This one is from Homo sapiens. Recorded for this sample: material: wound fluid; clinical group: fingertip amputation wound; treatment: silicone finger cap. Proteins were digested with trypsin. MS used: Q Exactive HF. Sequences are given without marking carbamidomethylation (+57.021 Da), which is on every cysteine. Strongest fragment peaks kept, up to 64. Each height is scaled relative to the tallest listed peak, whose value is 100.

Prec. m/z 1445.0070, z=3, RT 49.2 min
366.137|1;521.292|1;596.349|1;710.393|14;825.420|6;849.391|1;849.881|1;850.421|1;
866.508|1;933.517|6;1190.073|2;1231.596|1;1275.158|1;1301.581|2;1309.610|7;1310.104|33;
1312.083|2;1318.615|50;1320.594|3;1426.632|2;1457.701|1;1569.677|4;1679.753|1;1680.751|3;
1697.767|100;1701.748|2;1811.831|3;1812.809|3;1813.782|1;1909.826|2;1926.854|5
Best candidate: unidentified